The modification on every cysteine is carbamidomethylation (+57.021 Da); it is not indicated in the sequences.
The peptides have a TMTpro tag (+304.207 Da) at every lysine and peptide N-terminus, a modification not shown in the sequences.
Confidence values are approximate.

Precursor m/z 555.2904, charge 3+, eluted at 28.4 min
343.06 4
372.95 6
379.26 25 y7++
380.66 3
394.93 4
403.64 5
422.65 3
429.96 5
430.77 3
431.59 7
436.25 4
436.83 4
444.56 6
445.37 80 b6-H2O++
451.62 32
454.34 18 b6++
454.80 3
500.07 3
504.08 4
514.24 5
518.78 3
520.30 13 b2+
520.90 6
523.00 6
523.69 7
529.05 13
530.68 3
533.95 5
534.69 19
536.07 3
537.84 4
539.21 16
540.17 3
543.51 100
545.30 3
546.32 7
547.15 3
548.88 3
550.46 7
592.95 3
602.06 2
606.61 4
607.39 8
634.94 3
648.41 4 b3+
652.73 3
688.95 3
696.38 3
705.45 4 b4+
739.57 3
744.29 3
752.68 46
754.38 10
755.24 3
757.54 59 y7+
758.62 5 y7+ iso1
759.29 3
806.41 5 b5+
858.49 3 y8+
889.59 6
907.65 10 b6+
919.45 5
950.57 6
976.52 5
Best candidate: QSQGTTPDTTPAR
Certainty: 0.99
Modifications: only the fixed ones; Monoisotopic mass: 1662.8498 Da; Precursor mass error: -0.2 ppm; Source protein: Ankyrin-2 (Ank2, Q8C8R3); Protein's organism: Mus musculus; Residues the ladder does not order: Q1-S2, P7-R13

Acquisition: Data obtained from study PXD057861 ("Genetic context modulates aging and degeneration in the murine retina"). The biological material was derived from Mus musculus. The sample: material: retina; mixed conditions: nine mouse strains at 4, 12 and 18 months, both sexes, plus pooled carrier channel. Digestion was done with trypsin. Recorded with CID fragmentation (instrument: Orbitrap Eclipse). Low-resolution MS/MS; allow 0.5 m/z on fragment masses.